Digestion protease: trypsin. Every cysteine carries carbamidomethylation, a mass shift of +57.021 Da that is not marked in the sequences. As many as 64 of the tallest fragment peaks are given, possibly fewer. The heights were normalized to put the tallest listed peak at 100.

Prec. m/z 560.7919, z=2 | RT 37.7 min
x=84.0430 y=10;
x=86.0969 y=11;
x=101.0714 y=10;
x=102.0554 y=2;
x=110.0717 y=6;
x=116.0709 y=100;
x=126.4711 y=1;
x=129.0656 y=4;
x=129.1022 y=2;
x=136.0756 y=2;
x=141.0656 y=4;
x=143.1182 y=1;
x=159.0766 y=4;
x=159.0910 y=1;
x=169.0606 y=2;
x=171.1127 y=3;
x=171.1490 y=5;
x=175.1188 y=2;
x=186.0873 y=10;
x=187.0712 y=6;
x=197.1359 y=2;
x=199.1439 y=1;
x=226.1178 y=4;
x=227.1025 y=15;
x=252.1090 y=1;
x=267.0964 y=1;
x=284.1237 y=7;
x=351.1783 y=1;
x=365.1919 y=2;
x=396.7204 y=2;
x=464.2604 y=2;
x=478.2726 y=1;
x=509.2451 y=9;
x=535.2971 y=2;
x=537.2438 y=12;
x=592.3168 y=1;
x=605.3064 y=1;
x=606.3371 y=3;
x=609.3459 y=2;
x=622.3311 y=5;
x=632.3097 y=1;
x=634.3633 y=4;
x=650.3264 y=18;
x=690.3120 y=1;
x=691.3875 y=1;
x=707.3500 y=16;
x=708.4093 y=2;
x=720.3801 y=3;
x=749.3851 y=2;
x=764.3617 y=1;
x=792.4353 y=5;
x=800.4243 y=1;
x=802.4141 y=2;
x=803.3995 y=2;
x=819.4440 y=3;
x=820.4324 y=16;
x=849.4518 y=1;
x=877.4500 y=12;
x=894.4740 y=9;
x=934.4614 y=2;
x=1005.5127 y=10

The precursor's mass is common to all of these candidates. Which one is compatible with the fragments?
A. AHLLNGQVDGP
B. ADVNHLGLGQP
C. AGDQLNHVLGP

B
The b and y ion matches total 3 for A, 8 for B and 3 for C.

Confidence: 0.99
Marked peaks: y1 116.0709, b2 187.0712, b5 537.2438, b6 650.3264, b7 707.3500, b8 820.4324, b9 877.4500, b10 1005.5127, y2-H2O 226.1178, y2-NH3 227.1025, y3-NH3 284.1237, b2-H2O 169.0606, b6-H2O 632.3097, b8-H2O 802.4141, b8-NH3 803.3995, a2 159.0766, a5 509.2451, a6 622.3311, a8 792.4353, internal-LG-CO 143.1182, internal-LG 171.1127, internal-GQ 186.0873, internal-NH 252.1090, internal-VNH 351.1783, internal-NHL 365.1919, internal-VNHL 464.2604, immonium Q-NH3 84.0430, immonium L/I 86.0969, immonium Q 101.0714, immonium H 110.0717